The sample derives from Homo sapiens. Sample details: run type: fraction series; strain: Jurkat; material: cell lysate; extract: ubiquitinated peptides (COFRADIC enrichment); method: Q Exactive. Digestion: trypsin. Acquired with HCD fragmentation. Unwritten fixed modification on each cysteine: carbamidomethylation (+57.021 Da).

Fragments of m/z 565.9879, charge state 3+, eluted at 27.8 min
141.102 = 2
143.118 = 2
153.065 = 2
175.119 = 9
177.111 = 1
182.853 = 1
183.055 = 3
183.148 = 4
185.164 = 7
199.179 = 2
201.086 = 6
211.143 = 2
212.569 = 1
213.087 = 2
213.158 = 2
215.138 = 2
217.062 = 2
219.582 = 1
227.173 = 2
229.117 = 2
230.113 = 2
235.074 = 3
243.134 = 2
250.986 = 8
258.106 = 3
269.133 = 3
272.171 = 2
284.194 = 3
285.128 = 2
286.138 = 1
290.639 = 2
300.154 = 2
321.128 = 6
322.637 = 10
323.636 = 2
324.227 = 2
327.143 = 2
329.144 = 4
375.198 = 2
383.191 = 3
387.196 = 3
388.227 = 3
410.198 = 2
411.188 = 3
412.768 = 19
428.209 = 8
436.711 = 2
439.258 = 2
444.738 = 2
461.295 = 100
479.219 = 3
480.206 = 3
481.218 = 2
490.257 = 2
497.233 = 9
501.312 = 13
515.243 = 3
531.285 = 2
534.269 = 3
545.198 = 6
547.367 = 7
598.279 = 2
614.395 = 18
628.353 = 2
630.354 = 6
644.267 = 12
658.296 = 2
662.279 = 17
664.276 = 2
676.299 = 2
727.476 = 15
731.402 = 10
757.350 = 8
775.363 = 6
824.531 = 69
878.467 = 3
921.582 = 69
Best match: QEAVSM[+15.9949]IPPLLLNVR
Confidence: 99%
Modified residues: oxidation on M6 | Theoretical neutral mass: 1694.9389 Da | Matched intensity: 76% | Backbone bonds with an ion: 12 of 14 | Measured neutral mass: 1694.942 Da
Matched peaks:
mz,ion
175.119,y1
388.227,y3
501.312,y4
614.395,y5
727.476,y6
824.531,y7
412.768,y7(2+)
921.582,y8
461.295,y8(2+)
258.106,b2
329.144,b3
428.209,b4
515.243,b5
662.279,b6
775.363,b7
410.198,b4-H2O
411.188,b4-NH3
497.233,b5-H2O
598.279,b6-CH4SO
644.267,b6-H2O
757.350,b7-H2O
230.113,a2
183.148,IP-CO internal
199.179,LL-CO internal
201.086,EA internal
211.143,IP internal
217.062,SM[+15.9949]-H2O internal
227.173,LL internal
235.074,SM[+15.9949] internal
300.154,EAV internal
324.227,PLL internal